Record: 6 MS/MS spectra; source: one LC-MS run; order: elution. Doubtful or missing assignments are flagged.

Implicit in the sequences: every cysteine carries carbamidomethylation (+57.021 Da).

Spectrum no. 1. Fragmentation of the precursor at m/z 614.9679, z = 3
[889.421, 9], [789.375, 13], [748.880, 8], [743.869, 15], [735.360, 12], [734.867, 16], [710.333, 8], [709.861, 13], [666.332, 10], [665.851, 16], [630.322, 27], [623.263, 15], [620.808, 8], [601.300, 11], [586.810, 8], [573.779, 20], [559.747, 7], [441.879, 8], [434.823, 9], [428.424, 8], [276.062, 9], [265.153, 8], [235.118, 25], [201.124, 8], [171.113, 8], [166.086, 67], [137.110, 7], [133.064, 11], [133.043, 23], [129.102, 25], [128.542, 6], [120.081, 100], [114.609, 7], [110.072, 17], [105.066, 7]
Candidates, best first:
1) SCIRKEDISGIASCVF via the M+1 peak: fairly confident, 90%
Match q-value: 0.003; Protein match: Lethal(2) giant larvae protein homolog 1 (LLGL1, Q15334); Position in protein: 902-917; Organism: Homo sapiens
Peak annotations:
  120.081 Imm-F
  133.043 Imm-C(cam)
  166.086 y1
  171.113 internal-GI
  201.124 internal-IS
  265.153 y2
  573.779 b10++
  630.322 b11++
  665.851 b12++
  735.360 y7-H2O
  789.375 b14++
  889.421 b7

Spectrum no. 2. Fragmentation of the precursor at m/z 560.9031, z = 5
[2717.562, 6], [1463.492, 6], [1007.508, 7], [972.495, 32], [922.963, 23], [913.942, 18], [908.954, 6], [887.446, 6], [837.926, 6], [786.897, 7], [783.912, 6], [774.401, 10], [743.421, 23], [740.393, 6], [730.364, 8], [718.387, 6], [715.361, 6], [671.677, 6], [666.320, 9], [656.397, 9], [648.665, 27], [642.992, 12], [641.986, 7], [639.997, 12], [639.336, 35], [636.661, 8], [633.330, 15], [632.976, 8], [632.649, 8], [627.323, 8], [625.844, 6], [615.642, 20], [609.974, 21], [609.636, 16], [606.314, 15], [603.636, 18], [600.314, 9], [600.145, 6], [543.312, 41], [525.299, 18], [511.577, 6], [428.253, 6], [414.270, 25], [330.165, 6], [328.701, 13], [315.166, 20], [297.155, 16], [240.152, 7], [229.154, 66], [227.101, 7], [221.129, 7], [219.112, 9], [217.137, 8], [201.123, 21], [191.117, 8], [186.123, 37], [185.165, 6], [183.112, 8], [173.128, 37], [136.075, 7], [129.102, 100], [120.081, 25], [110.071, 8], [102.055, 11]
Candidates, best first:
1) EEVKDRCTLAEKLGGSAVISLEGKPL via the M+1 peak: fairly confident, 90%
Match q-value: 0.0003; Protein match: Cofilin-1 (CFL1, P23528); Position in protein: 141-166; Organism: Homo sapiens
Peak annotations:
  102.055 a1
  229.154 y2
  297.155 internal-EGK-H2O
  315.166 internal-EGK
  328.701 y6++
  330.165 a3
  414.270 y4
  428.253 internal-EKLG
  525.299 y5-H2O
  543.312 y5
  615.642 b17+++
  648.665 b18+++
  656.397 y6
  666.320 b11++
  730.364 b12++
  743.421 y7
  786.897 b13++
  887.446 b16++
  922.963 b17++
  972.495 b18++

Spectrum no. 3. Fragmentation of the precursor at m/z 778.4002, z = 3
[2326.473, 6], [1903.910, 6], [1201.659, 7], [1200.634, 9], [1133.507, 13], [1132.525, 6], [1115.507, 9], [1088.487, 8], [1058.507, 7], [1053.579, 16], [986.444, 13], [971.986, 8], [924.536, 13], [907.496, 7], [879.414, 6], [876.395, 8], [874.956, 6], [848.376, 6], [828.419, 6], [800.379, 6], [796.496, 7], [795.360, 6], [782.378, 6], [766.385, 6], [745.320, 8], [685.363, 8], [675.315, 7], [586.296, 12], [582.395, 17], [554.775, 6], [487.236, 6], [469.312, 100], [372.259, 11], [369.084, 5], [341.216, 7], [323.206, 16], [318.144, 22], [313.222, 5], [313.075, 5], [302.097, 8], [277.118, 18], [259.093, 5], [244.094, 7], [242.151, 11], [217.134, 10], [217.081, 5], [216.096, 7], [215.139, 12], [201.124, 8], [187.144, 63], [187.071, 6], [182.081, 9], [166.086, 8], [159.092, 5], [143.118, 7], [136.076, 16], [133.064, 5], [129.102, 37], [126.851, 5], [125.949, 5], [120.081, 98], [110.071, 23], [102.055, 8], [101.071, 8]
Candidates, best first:
1) FPAGNVVN[+0.9840]EGFFEENVLPPKK: tentative, 60%
2) FPAGNVVNEGFFEENVLPPKK via the M+1 peak: doubtful, 30%
The 1 Da shift has two readings: isotope or deamidation.
Protein match: Golgi-associated plant pathogenesis-related protein 1 (GLIPR2, Q9H4G4); Position in protein: 134-154; Organism: Homo sapiens
Peak annotations under the best match:
  102.055 Imm-E
  120.081 Imm-F
  129.102 y1-H2O
  187.071 internal-EG
  217.134 a2
  259.093 internal-EE
  277.118 internal-FE
  302.097 internal-N[+0.9840]EG
  323.206 internal-PPK
  372.259 y3
  469.312 y4
  487.236 b5
  582.395 y5
  586.296 b6
  685.363 b7
  782.378 b8-H2O
  800.379 b8
  924.536 y8
  971.986 y17-H2O++
  986.444 b10
  1053.579 y9
  1115.507 b11-H2O
  1133.507 b11
  1200.634 y10

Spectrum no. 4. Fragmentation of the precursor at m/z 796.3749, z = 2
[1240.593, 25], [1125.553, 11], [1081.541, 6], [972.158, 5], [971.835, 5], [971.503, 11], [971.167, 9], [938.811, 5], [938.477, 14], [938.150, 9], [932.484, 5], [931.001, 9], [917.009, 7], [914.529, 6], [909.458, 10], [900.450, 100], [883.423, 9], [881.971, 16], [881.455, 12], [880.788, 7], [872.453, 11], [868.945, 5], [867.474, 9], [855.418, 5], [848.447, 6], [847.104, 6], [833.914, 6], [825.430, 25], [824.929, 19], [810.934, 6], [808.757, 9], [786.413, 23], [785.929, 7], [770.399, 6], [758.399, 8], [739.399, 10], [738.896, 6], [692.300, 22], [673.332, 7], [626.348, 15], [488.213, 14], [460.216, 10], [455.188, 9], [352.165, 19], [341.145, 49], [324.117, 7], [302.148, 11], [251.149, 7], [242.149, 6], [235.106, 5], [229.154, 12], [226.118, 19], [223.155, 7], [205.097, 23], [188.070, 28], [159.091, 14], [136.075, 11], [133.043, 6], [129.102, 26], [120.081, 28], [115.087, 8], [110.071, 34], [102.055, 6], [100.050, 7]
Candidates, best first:
1) RIDSSNLNPQDFW: confident, 99%
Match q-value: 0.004; Protein match: Inactive phospholipase C-like protein 1 (PLCL1, Q15111); Position in protein: 648-660; Organism: Homo sapiens; Termini: one end was not made by the enzyme
Peak annotations:
  120.081 Imm-F
  159.091 Imm-W
  205.097 y1
  341.145 internal-PQD
  352.165 y2
  455.188 internal-NPQD
  488.213 internal-PQDF
  673.332 b6
  692.300 y5
  786.413 b7
  872.453 a8
  883.423 b8-NH3
  900.450 b8
  1125.553 b10
  1240.593 b11

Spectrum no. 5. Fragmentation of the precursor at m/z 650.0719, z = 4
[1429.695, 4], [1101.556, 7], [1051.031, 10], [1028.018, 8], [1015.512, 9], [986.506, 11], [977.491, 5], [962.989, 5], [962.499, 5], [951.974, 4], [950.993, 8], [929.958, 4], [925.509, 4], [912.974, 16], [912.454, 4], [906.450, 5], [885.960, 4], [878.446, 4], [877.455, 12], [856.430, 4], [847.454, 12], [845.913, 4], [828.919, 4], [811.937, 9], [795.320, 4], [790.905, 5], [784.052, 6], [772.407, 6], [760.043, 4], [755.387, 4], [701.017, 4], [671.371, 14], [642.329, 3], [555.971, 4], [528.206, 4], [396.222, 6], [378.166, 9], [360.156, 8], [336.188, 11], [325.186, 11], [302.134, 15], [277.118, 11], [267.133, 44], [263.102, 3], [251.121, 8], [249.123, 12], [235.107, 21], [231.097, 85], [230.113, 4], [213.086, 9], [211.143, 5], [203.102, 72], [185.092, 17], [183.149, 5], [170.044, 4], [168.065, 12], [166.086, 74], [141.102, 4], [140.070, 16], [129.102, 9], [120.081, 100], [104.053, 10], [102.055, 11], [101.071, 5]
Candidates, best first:
1) TEAPLN[+0.9840]PKANREKMTQIMFETF: doubtful, 30%
2) TEAPLNPKANREKMTQ[+0.9840]IMFETF: doubtful, 30%
3) TEAPLNPKAN[+0.9840]REKMTQIMFETF: doubtful, 25%
The site of the modification is ambiguous.
Peak annotations under the best match:
  101.071 Imm-Q
  102.055 Imm-E
  104.053 Imm-M
  120.081 Imm-F
  166.086 y1
  183.149 internal-PL-CO
  203.102 a2
  211.143 internal-PL
  213.086 b2-H2O
  230.113 internal-TQ
  231.097 b2
  249.123 y2-H2O
  267.133 y2
  277.118 internal-FE
  302.134 b3
  378.166 y3-H2O
  906.450 b9-NH3
  962.499 b17++
  1028.018 b18++
  1101.556 b19++

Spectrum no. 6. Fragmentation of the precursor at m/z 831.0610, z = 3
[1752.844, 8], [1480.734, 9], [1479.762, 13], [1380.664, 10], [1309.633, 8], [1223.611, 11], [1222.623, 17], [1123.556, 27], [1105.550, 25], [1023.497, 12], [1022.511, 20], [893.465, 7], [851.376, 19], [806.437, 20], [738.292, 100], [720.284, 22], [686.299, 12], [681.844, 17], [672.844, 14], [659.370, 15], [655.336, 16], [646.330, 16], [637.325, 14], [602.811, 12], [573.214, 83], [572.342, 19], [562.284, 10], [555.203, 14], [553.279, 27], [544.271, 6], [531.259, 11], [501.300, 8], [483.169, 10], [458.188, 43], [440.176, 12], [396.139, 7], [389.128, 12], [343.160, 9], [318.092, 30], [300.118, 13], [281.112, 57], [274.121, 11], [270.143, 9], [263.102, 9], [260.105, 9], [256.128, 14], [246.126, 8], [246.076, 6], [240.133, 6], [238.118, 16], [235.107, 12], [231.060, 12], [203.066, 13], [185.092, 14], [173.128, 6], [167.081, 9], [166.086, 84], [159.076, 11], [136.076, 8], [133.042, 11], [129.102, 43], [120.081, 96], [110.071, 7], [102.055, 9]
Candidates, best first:
1) KLSTAASFSQ[+0.9840]TVSAVCLPSASDDF via the M+1 peak: fairly confident, 90%
Protein match: Chymotrypsinogen A (P00766); Position in protein: 107-130; Organism: Bos taurus
Peak annotations:
  120.081 Imm-F
  133.042 Imm-C(cam)
  159.076 internal-AS
  166.086 y1
  167.081 internal-PS-H2O
  185.092 internal-PS
  203.066 internal-SD
  231.060 internal-DD
  235.107 internal-SF
  238.118 internal-PSA-H2O
  246.126 internal-CL-CO
  256.128 internal-PSA
  260.105 internal-VC
  263.102 y2-H2O
  274.121 internal-CL
  281.112 y2
  318.092 internal-SDD
  343.160 internal-PSAS
  389.128 internal-ASDD
  396.139 y3
  458.188 internal-PSASD
  483.169 y4
  501.300 b5
  553.279 b11-H2O++
  562.284 b11++
  572.342 b6
  573.214 internal-PSASDD
  602.811 b12-H2O++
  646.330 b13-H2O++
  655.336 b13++
  659.370 b7
  681.844 b14-H2O++
  720.284 y7-H2O
  738.292 y7
  806.437 b8
  851.376 y8
  893.465 b9
  1022.511 b10
  1123.556 b11
  1222.623 b12
  1479.762 b15

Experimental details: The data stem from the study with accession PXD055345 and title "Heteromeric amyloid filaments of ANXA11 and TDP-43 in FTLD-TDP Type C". Sample species: Homo sapiens. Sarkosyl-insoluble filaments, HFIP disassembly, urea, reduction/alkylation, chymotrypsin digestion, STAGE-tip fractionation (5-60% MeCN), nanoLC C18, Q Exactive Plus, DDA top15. Sample conditions: material: prefrontal cortex, sarkosyl-insoluble filament extract; clinical group: FTLD-TDP type C; extract: sarkosyl-insoluble, chymotrypsin digest; fraction: 5. Peptides were produced with chymotrypsin as the protease. The mass spectrometer used was Q Exactive Plus, with HCD as the fragmentation method.